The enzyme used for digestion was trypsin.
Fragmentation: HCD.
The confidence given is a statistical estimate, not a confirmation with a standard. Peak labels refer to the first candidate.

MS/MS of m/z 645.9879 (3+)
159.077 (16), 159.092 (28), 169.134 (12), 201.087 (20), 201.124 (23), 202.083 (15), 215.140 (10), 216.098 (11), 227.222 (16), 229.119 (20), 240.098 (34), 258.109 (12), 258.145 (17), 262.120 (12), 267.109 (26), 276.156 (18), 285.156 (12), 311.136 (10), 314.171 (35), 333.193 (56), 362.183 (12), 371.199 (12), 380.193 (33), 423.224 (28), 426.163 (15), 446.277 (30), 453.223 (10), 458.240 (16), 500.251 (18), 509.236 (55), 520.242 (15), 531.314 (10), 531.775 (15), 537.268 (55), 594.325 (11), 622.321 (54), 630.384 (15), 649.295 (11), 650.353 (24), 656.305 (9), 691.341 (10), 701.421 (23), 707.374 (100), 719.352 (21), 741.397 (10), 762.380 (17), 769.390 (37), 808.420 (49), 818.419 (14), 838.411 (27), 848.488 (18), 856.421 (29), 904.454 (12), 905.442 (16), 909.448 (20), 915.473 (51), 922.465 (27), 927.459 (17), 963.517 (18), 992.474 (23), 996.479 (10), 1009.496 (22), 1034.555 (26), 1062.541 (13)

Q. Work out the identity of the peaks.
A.
y2: 276.156
y3: 423.224
y4: 537.268
y5: 650.353
y6: 707.374
y7: 808.420
y8: 922.465
y9: 1009.496
b3: 380.193
b4: 509.236
b5: 622.321
b6: 769.390
b7: 856.421
b8: 927.459
y2-H2O: 258.145
y4-NH3: 520.242
y8-H2O: 904.454
y8-NH3: 905.442
y8-NH3^2: 453.223
y9-NH3: 992.474
b3-H2O: 362.183
b7-H2O: 838.411
b8-H2O: 909.448
b9-H2O: 996.479
b13-H2O^2: 691.341
a2: 215.140
a5: 594.325
a6: 741.397
internal-SA: 159.077
internal-SN: 202.083
internal-NT: 216.098
internal-NF: 262.120
internal-EH: 267.109
internal-GIN: 285.156

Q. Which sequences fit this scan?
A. LEHELFSASNTGINFEK
ID confidence: 99%

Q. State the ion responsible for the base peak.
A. Peak at m/z 707.374, assigned y6: the last 6 residues (GINFEK), charge 1+.

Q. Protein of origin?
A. RNA helicase (ddx3xa, A0A8M9QFI7), residues 321 to 337.